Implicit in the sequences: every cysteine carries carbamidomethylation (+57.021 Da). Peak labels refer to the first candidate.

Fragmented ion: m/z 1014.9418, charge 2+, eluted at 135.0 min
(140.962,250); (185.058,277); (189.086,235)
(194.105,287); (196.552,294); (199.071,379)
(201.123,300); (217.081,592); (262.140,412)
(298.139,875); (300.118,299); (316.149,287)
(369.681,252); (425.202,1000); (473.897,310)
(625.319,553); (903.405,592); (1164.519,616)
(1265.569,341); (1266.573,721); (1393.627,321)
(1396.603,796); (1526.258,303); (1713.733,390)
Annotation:
- 262.140: y2
- 425.202: y3
- 625.319: y5
- 903.405: y7
- 1164.519: y9
- 1265.569: y10
- 1396.603: y11
- 1713.733: y14
- 217.081: b2
- 316.149: b3
- 199.071: b2-H2O
- 298.139: b3-H2O
- 189.086: a2
- 201.123: int TV
Likeliest peptide: DTVSTEMTNFYDTVYDK (prob. 99%)
Modified residues: none
Precursor mass error: +1.0 ppm
Bond coverage: 9 of 16
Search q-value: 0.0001
From protein: Tetraspanin (CD81, A0A671U7Q3)
Protein positions: 117-133
Order taken from the database: D1-T2, S4-E6, N9-F10, Y11-D12, T13-V14, D16-K17

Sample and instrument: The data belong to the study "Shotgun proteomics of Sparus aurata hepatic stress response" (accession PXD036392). The sample was sourced from Sparus aurata. Sample conditions: material: liver; trial: net handling; time: 45 days. The protease used was trypsin. Acquisition was done on Q Exactive.